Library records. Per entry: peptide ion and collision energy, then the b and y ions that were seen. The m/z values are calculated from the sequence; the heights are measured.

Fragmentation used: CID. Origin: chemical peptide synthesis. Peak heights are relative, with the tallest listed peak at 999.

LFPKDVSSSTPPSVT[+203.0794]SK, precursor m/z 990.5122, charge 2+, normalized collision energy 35
437.737 10 b8++
486.307 20 b4+
538.272 40 y3+
601.334 70 b5+
637.340 10 y4+
672.346 30 b13++
700.403 240 b6+
724.372 30 y5+
787.435 280 b7+
811.910 20 y14++
821.425 30 y6+
860.436 999 y15++
874.467 90 b8+
918.478 759 y7+
933.970 40 y16++
961.499 160 b9+
1019.526 90 y8+
1062.547 789 b10+
1106.558 80 y9+
1159.599 30 b11+
1193.590 100 y10+
1280.622 190 y11+
1343.684 50 b13+
1379.690 80 y12+
1442.753 200 b14+
1494.717 110 y13+
1622.812 10 y14+
1719.865 50 y15+

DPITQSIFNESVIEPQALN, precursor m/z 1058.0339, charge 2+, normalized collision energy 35
326.171 20 b3+
427.219 10 b4+
542.293 599 y5+
555.277 30 b5+
642.309 40 b6+
671.336 549 y6+
755.393 100 b7+
784.420 270 y7+
883.488 140 y8+
902.462 110 b8+
970.520 160 y9+
1016.505 100 b9+
1099.563 30 y10+
1145.547 170 b10+
1213.606 100 y11+
1232.579 100 b11+
1331.648 340 b12+
1360.674 100 y12+
1444.732 999 b13+
1473.758 20 y13+
1560.790 30 y14+
1573.774 949 b14+
1789.897 30 y16+
1798.886 40 b16+

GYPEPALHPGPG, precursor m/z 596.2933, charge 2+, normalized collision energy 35
230.114 20 y3+
318.145 40 b3+
327.166 50 y4+
447.187 30 b4+
464.225 20 y5+
481.740 20 b9++
486.251 999 y10++
510.251 30 b10++
544.240 20 b5+
558.777 60 b11++
567.783 30 y11++
577.309 70 y6+
648.346 30 y7+
728.361 20 b7+
745.399 150 y8+
865.420 20 b8+
874.442 100 y9+
962.473 30 b9+
971.495 40 y10+
1019.495 10 b10+

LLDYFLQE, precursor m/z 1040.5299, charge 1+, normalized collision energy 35
342.202 40 b3+
389.203 70 y3+
505.266 30 b4+
536.271 110 y4+
652.334 759 b5+
699.335 80 y5+
765.418 859 b6+
814.362 70 y6+
893.477 999 b7+
927.446 10 y7+

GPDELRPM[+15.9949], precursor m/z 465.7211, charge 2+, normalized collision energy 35
155.081 110 b2+
166.053 60 y1+
263.106 969 y2+
270.108 380 b3+
334.672 20 b6++
383.198 60 b7++
388.684 50 y6++
399.151 470 b4+
419.207 919 y3+
437.210 250 y7++
512.235 240 b5+
532.291 959 y4+
661.334 380 y5+
668.336 999 b6+
765.389 10 b7+
776.361 430 y6+

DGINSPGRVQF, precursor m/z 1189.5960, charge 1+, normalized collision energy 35
703.389 30 y6+
790.421 30 y7+
797.390 30 b8+
896.458 10 b9+
1024.517 50 b10+
1074.569 999 y10+

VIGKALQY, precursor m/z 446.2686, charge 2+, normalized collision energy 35
182.081 180 y1+
213.160 280 b2+
291.702 20 b6++
310.140 30 y2+
355.732 90 b7++
396.734 20 y7++
398.276 20 b4+
423.224 30 y3+
494.261 10 y4+
582.397 60 b6+
679.377 999 y6+
710.456 290 b7+
792.461 40 y7+

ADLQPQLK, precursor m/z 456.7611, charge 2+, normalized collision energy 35
147.113 20 y1+
187.071 40 b2+
260.197 20 y2+
300.155 170 b3+
363.729 320 y6++
421.243 20 y7++
428.214 340 b4+
485.308 999 y4+
613.367 210 y5+
653.325 10 b6+
726.451 130 y6+
766.409 60 b7+

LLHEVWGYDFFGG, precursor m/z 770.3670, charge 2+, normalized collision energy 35
280.129 292 y3+
364.234 45 b3+
427.198 123 y4+
493.277 101 b4+
542.225 247 y5+
557.272 79 b9++
592.345 561 b5+
630.806 550 b10++
657.283 45 y11++
704.340 876 b11++
705.288 775 y6+
713.825 22 y12++
732.851 763 b12++
762.309 292 y7+
778.425 314 b6+
835.446 157 b7+
948.389 651 y8+
998.509 965 b8+
1047.457 45 y9+
1113.536 393 b9+
1176.500 34 y10+
1260.605 999 b10+
1313.559 34 y11+
1407.673 45 b11+

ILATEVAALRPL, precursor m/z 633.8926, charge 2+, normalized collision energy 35
227.175 10 b2+
229.155 330 y2+
385.256 220 y3+
498.340 80 y4+
519.819 529 b10++
528.303 20 b5+
568.345 80 b11++
569.377 70 y5+
577.351 50 y11++
640.414 40 y6+
698.408 40 b7+
739.482 30 y7+
769.445 60 b8+
868.525 10 y8+
882.529 190 b9+
1038.631 999 b10+
1040.610 60 y10+

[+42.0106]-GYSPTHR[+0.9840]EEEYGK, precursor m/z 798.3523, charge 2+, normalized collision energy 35
263.103 230 b2+
350.135 140 b3+
367.198 480 y3+
447.187 30 b4+
456.209 160 y7++
486.215 230 b8++
496.240 440 y4+
524.738 120 y8++
575.262 210 y9++
615.257 719 b10++
623.789 999 y10++
625.283 230 y5+
667.305 719 y11++
685.294 539 b6+
696.789 70 b11++
725.299 280 b12++
754.325 859 y6+
842.379 70 b7+
911.411 140 y7+
971.422 440 b8+
1100.464 350 b9+
1149.517 40 y9+
1229.507 919 b10+
1246.570 170 y10+
1333.602 30 y11+
1392.570 150 b11+
1449.592 270 b12+

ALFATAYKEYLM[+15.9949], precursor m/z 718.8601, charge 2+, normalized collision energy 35
279.137 150 y2+
332.197 90 b3+
403.234 90 b4+
442.201 70 y3+
504.282 110 b5+
553.265 40 y9++
571.243 70 y4+
575.319 270 b6+
579.795 30 b10++
626.800 130 y10++
636.337 30 b11++
699.338 340 y5+
738.382 160 b7+
862.401 999 y6+
866.477 60 b8+
933.439 460 y7+
995.520 140 b9+
1034.486 400 y8+
1105.523 160 y9+
1158.583 410 b10+
1252.592 60 y10+
1271.667 739 b11+

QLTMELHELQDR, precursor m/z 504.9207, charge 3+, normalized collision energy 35
242.150 450 b2+
399.199 200 y6++
418.204 200 y3+
455.741 999 y7++
520.262 949 y8++
531.289 50 y4+
585.782 450 y9++
636.306 450 y10++
660.331 200 y5+
692.848 500 y11++

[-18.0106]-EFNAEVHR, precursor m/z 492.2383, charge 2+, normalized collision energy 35
175.119 240 y1+
259.108 90 b2+
270.648 10 y4++
306.167 60 y5++
312.178 809 y2+
363.188 200 y6++
373.151 999 b3+
411.246 879 y3+
436.722 20 y7++
444.188 549 b4+
540.289 799 y4+
573.230 370 b5+
611.326 310 y5+
672.299 60 b6+
725.369 40 y6+
809.358 260 b7+